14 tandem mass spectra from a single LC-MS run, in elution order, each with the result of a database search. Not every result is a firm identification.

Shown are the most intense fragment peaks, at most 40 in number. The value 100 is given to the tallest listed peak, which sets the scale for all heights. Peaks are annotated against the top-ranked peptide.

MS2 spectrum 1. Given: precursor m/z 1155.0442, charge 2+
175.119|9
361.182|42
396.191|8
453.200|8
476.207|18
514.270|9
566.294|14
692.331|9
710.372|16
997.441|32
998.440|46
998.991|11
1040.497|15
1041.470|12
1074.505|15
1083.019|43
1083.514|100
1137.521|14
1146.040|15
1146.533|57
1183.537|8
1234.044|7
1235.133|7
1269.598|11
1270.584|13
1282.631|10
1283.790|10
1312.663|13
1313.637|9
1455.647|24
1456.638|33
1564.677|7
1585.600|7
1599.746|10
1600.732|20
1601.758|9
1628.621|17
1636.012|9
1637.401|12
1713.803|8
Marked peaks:
175.119: y1
361.182: y3
997.441: y10
1269.598: y13
1455.647: y15
1083.019: y22^2+
1040.497: b11
1074.505: y22-NH3^2+
1146.040: parent-H2O^2+
1146.533: parent-NH3^2+
1083.514: y22^2+ M+1
1456.638: y15 M+1
Likeliest peptide: GSP(+15.99)GP(+15.99)QGIKGESGKP(+15.99)GASGHNGER
Estimated confidence: less likely

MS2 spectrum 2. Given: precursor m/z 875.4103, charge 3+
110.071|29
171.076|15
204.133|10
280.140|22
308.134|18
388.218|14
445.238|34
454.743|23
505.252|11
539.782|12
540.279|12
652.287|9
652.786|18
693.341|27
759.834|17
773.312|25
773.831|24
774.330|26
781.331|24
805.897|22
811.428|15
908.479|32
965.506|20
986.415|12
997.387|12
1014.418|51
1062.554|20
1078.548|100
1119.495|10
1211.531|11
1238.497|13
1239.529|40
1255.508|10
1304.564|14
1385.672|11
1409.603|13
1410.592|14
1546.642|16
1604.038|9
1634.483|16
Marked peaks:
204.133: y2
388.218: y4
445.238: y5
811.428: y9
908.479: y10
454.743: y10^2+
965.506: y11
1078.548: y12
539.782: y12^2+
1385.672: y15
693.341: y15^2+
805.897: y18^2+
773.312: b8
1014.418: b11
1239.529: b14
1409.603: b16
1546.642: b17
773.831: b17^2+
997.387: b11-NH3
1211.531: a14
171.076: P(+15.99)G internal
308.134: P(+15.99)GH internal
110.071: imm(H)
540.279: y12^2+ M+1
774.330: b17^2+ M+1
Likeliest peptide: GDRGENGSP(+15.99)GAPGAP(+15.99)GHP(+15.99)GPP(+15.99)GPVGP(+15.99)AGK
Estimated confidence: less likely

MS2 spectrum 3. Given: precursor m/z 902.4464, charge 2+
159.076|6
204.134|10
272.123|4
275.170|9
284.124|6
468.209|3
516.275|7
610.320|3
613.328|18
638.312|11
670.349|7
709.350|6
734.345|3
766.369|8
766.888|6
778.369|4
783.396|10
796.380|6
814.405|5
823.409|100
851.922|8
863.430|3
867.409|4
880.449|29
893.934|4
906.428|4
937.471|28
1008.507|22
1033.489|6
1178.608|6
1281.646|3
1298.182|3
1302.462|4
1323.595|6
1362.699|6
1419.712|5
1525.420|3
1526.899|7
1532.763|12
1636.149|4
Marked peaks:
204.134: y2
275.170: y3
516.275: y6
613.328: y7
670.349: y8
783.396: y9
880.449: y10
937.471: y11
1008.507: y12
1178.608: y14
1362.699: y16
1419.712: y17
1532.763: y18
766.888: y18^2+
823.409: y19^2+
851.922: y20^2+
159.076: b2
272.123: b3
796.380: b9
867.409: b10
766.369: y9-NH3
863.430: y10-NH3
814.405: y19-H2O^2+
778.369: b9-H2O
906.428: b11-H2O
893.934: parent-NH3^2+
284.124: GP(+15.99)P(+15.99) internal
468.209: P(+15.99)P(+15.99)GPS internal
Likeliest peptide: TGP(+15.99)P(+15.99)GPSGIAGPP(+15.99)GPP(+15.99)GAAGK
Estimated confidence: more likely than not

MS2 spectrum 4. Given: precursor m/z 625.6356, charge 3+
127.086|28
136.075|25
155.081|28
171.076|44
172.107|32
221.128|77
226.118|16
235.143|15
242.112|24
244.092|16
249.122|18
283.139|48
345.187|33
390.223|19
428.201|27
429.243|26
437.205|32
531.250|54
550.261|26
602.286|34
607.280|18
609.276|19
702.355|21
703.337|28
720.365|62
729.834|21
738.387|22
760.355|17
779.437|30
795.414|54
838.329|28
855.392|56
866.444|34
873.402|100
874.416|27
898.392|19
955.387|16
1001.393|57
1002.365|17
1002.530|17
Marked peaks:
345.187: y3
531.250: y5
602.286: y6
703.337: y7
760.355: y8
873.402: y9
437.205: y9^2+
155.081: b2
550.261: b6
607.280: b7
720.365: b8
855.392: y9-H2O
428.201: y9-H2O^2+
702.355: b8-H2O
127.086: a2
171.076: P(+15.99)G internal
226.118: PQ internal
242.112: QP(+15.99) internal
283.139: GPQ internal
Likeliest peptide: GPP(+15.99)GPQGLPGQP(+15.99)GTAGEP(+15.99)GR
Estimated confidence: more likely than not

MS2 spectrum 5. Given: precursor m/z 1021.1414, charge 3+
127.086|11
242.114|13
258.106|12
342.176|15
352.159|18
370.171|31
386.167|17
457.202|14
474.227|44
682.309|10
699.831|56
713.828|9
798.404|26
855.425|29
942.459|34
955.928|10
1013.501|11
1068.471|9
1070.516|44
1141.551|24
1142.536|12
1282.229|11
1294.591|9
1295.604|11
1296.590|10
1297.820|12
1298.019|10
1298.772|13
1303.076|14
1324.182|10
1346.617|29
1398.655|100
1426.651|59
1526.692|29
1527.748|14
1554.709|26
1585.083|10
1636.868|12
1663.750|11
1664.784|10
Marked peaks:
474.227: y4
798.404: y8
855.425: y9
942.459: y10
1013.501: y11
1070.516: y12
1141.551: y13
1398.655: y16
699.831: y16^2+
1526.692: y18
1346.617: y31^2+
242.114: b3
370.171: b5
1663.750: b20
1294.591: b32^2+
457.202: y4-NH3
342.176: y7-H2O^2+
352.159: b5-H2O
127.086: a2
258.106: GEA internal
386.167: P(+15.99)GSAG internal
Likeliest peptide: GPSGAP(+15.99)GPDGNKGEAGAVGAP(+15.99)GSAGASGPGGLP(+15.99)GER
Estimated confidence: less likely

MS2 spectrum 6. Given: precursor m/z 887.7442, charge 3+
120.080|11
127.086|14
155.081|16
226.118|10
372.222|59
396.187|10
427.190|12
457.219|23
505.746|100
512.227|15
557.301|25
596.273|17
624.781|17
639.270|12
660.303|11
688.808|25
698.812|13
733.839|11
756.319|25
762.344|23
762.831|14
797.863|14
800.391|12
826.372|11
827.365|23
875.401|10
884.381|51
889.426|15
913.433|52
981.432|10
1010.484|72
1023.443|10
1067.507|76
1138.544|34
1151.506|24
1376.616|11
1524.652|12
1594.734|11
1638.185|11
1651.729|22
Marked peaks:
372.222: y4
557.301: y6
800.391: y9
913.433: y10
457.219: y10^2+
1010.484: y11
505.746: y11^2+
1067.507: y12
1138.544: y13
889.426: y20^2+
756.319: b8
827.365: b9
884.381: b10
981.432: b11
1151.506: b13
624.781: b14^2+
660.303: b15^2+
1376.616: b16
688.808: b16^2+
762.344: b17^2+
797.863: b18^2+
1651.729: b19
826.372: b19^2+
127.086: GP-CO internal
155.081: GP internal
226.118: QP internal
396.187: P(+15.99)GPAG internal
120.080: imm(F)
Likeliest peptide: GAP(+15.99)GDRGEAGPP(+15.99)GPAGFAGPP(+15.99)GADGQPGAK
Estimated confidence: about even

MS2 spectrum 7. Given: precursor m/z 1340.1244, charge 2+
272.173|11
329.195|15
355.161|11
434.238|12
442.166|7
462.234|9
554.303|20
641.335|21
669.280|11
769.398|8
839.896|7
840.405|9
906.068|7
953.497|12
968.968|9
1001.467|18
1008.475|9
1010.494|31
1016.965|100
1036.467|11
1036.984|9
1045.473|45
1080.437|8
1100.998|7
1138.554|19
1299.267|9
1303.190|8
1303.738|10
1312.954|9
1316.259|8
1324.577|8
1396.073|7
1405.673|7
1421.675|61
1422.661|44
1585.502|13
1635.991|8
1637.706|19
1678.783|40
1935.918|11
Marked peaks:
272.173: y2
329.195: y3
554.303: y6
641.335: y7
769.398: y9
953.497: y11
1010.494: y12
1138.554: y13
1421.675: y16
1678.783: y19
839.896: y19^2+
1016.965: y23^2+
1045.473: y24^2+
462.234: b5
1001.467: b11
1008.475: y23-NH3^2+
1036.467: y24-H2O^2+
1036.984: y24-NH3^2+
1100.998: y25-NH3^2+
840.405: b9-NH3
434.238: a5
355.161: PP(+15.99)GS internal
Likeliest peptide: GFSGLQGPP(+15.99)GSP(+15.99)GSPGEQGPSGASGPAGPR
Estimated confidence: less likely

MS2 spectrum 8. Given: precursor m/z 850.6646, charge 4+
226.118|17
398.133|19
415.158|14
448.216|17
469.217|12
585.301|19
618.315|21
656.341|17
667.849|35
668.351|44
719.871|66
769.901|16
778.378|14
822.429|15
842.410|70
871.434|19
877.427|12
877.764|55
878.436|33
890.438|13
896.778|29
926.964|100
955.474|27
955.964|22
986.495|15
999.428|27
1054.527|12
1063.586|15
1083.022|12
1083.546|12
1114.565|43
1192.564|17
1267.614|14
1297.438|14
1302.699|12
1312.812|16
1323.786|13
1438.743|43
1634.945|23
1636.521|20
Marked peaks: none made
Likeliest peptide: no confident match

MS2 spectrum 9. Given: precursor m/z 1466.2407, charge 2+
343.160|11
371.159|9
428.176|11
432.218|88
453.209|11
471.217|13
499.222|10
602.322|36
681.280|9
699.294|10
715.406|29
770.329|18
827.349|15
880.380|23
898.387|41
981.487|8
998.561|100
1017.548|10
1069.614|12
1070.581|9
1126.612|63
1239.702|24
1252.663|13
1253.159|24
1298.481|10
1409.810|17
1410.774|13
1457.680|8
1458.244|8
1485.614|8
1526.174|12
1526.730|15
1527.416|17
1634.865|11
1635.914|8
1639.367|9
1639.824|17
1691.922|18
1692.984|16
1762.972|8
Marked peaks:
432.218: y4
602.322: y6
715.406: y7
998.561: y10
1126.612: y12
1239.702: y13
1409.810: y15
1691.922: y18
1762.972: y19
1017.548: y22^2+
1252.663: y28^2+
428.176: b5
699.294: b8
770.329: b9
827.349: b10
898.387: b11
681.280: b8-H2O
880.380: b11-H2O
343.160: P(+15.99)GTA internal
471.217: P(+15.99)GTAGA internal
1253.159: y28^2+ M+1
Likeliest peptide: GPSGEP(+15.99)GTAGAP(+15.99)GTAGPQGLLGAP(+15.99)GILGLP(+15.99)GSR
Estimated confidence: about even

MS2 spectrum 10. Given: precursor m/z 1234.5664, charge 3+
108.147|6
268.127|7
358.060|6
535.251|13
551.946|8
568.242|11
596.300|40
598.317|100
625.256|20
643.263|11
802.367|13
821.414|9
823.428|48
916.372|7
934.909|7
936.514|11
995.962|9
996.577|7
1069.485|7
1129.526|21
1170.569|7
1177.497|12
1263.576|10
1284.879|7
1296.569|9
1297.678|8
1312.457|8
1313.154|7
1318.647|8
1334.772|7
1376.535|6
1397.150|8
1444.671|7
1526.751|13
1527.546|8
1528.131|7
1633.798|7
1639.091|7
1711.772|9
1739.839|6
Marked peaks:
598.317: y5
823.428: y7
936.514: y8
995.962: y18^2+
1129.526: y21^2+
643.263: b8
1177.497: b14
1711.772: b20
1633.798: y33-H2O^2+
568.242: b7-H2O
625.256: b8-H2O
268.127: GPP(+15.99) internal
535.251: PP(+15.99)GPP(+15.99)G internal
Likeliest peptide: TGDSGPAGPP(+15.99)GPP(+15.99)GP(+15.99)PGP(+15.99)PGPPSGGYDFSFLPQPPQEK
Estimated confidence: less likely
Other contenders: TGDSGPAGP(+15.99)P(+15.99)GPPGPP(+15.99)GP(+15.99)PGPPSGGYDFSFLPQPPQEK (less likely); TGDSGPAGP(+15.99)P(+15.99)GPPGP(+15.99)PGPP(+15.99)GPPSGGYDFSFLPQPPQEK (less likely)

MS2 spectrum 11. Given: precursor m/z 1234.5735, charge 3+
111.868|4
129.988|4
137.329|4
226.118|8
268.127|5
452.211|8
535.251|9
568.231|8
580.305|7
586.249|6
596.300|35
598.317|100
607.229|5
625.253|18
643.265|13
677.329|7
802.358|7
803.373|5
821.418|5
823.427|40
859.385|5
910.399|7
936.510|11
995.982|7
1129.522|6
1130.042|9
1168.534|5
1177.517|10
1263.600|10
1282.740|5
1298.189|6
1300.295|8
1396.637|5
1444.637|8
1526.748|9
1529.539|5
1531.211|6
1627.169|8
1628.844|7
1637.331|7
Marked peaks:
598.317: y5
823.427: y7
936.510: y8
995.982: y18^2+
1129.522: y21^2+
1396.637: y27^2+
586.249: b7
643.265: b8
910.399: b11
1177.517: b14
1444.637: b17
580.305: y5-H2O
568.231: b7-H2O
625.253: b8-H2O
226.118: PQ internal
268.127: GPP(+15.99) internal
452.211: PPQE internal
535.251: PP(+15.99)GP(+15.99)PG internal
Likeliest peptide: TGDSGPAGPP(+15.99)GP(+15.99)PGP(+15.99)PGP(+15.99)PGPPSGGYDFSFLPQPPQEK
Estimated confidence: less likely
Other contenders: TGDSGPAGP(+15.99)PGPP(+15.99)GP(+15.99)PGP(+15.99)PGPPSGGYDFSFLPQPPQEK (less likely); TGDSGPAGP(+15.99)PGP(+15.99)PGPP(+15.99)GP(+15.99)PGPPSGGYDFSFLPQPPQEK (less likely); TGDSGPAGP(+15.99)PGP(+15.99)PGP(+15.99)PGPP(+15.99)GPPSGGYDFSFLPQPPQEK (less likely)

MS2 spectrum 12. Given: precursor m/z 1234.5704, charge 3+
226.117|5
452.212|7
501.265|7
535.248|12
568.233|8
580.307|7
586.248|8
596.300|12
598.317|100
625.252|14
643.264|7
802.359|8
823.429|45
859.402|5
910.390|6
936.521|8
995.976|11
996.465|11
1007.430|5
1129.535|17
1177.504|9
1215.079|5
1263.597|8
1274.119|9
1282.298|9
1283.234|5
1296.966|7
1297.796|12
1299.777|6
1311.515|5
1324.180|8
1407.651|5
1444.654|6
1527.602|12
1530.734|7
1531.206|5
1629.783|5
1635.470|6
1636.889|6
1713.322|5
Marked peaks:
501.265: y4
598.317: y5
823.429: y7
936.521: y8
995.976: y18^2+
1129.535: y21^2+
586.248: b7
643.264: b8
910.390: b11
1007.430: b12
1177.504: b14
580.307: y5-H2O
568.233: b7-H2O
625.252: b8-H2O
226.117: PQ internal
452.212: PPQE internal
535.248: PP(+15.99)GPP(+15.99)G internal
Likeliest peptide: TGDSGPAGPP(+15.99)GPP(+15.99)GP(+15.99)PGP(+15.99)PGPPSGGYDFSFLPQPPQEK
Estimated confidence: less likely
Other contenders: TGDSGPAGP(+15.99)PGPP(+15.99)GPP(+15.99)GP(+15.99)PGPPSGGYDFSFLPQPPQEK (less likely); TGDSGPAGP(+15.99)PGPP(+15.99)GP(+15.99)PGPP(+15.99)GPPSGGYDFSFLPQPPQEK (less likely)

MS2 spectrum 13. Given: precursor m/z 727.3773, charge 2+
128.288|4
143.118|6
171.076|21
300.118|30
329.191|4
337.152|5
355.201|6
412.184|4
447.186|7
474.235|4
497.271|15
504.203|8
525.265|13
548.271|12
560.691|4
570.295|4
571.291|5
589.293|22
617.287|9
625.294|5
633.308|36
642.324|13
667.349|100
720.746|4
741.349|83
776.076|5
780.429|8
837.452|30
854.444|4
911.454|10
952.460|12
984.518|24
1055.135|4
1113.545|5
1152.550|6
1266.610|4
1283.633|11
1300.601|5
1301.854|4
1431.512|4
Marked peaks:
329.191: y3
667.349: y7
780.429: y8
837.452: y9
984.518: y10
1113.545: y11
1283.633: y13
642.324: y13^2+
617.287: b6
548.271: y11-H2O^2+
1266.610: y13-NH3
633.308: y13-H2O^2+
143.118: a2
589.293: a6
171.076: P(+15.99)G internal
300.118: P(+15.99)GE internal
447.186: P(+15.99)GEF internal
504.203: P(+15.99)GEFG internal
Likeliest peptide: GLP(+15.99)GEFGLP(+15.99)GPAGPR
Estimated confidence: about even
Other contenders: GLP(+15.99)GEFGLPGP(+15.99)AGPR (less likely)

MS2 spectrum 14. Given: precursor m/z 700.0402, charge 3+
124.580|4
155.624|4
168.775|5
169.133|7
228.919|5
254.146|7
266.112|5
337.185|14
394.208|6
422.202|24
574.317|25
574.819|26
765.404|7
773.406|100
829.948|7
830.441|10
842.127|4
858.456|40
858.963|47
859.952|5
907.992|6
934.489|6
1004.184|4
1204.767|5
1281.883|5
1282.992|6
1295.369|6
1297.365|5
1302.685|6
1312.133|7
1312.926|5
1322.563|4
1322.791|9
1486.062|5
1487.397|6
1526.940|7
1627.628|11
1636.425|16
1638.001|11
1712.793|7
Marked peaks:
574.317: y12^2+
773.406: y16^2+
829.948: y17^2+
858.456: y18^2+
907.992: y19^2+
266.112: b3-H2O
422.202: b5-H2O
574.819: y12^2+ M+1
858.963: y18^2+ M+1
Likeliest peptide: EGPVGLP(+15.99)GIDGRP(+15.99)GPIGPAGPR
Estimated confidence: less likely

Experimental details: Protease for the digest: trypsin. The instrument used was LTQ Orbitrap Velos.